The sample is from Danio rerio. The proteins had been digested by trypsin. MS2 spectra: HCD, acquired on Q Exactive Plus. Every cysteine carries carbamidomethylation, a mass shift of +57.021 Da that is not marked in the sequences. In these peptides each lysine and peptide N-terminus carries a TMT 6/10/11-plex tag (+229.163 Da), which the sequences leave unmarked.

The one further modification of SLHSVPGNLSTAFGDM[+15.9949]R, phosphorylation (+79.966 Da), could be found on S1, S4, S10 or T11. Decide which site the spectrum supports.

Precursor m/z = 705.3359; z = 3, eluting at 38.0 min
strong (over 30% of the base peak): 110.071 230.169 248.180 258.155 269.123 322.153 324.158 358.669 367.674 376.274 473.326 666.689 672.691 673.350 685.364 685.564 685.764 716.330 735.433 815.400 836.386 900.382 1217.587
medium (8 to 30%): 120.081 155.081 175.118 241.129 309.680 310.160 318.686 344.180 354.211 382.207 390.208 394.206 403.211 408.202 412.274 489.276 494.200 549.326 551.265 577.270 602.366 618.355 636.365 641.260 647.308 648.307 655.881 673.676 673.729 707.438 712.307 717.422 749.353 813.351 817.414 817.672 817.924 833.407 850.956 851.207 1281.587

The ions b3++ at 324.158 and b3 at 647.308 fit S1 and not S4. There is a fit between b3++ at 324.158, b4++ at 367.674 and y8 at 900.382 and S1, and none between b3++ at 324.158, b4++ at 367.674 and y8 at 900.382 and S10. Modification at S1 explains b3++ at 324.158, b4++ at 367.674 and y8 at 900.382; modification at T11 does not. S1 is the modified position, so the peptide reads S[+79.9663]LHSVPGNLSTAFGDM[+15.9949]R.

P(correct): 0.99
Marked peaks: 175.118 -> y1, 322.153 -> y2, 494.200 -> y4, 712.307 -> y6, 813.351 -> y7, 900.382 -> y8, 1281.587 -> y12, 647.308 -> b3, 324.158 -> b3++, 367.674 -> b4++, 833.407 -> b5, 551.265 -> b8++, 258.155 -> y2-CH4SO, 577.270 -> y5-CH4SO, 648.307 -> y6-CH4SO, 749.353 -> y7-CH4SO, 836.386 -> y8-CH4SO, 1217.587 -> y12-CH4SO, 412.274 -> b2-H3PO4, 636.365 -> b4-H3PO4, 716.330 -> b4-H2O, 318.686 -> b4-H3PO4++, 358.669 -> b4-H2O++, 735.433 -> b5-H3PO4, 815.400 -> b5-H2O, 408.202 -> b5-H2O++, 269.123 -> int PGN, 382.207 -> int PGNL, 110.071 -> imm. H, 120.081 -> imm. F, 230.169 -> intact tag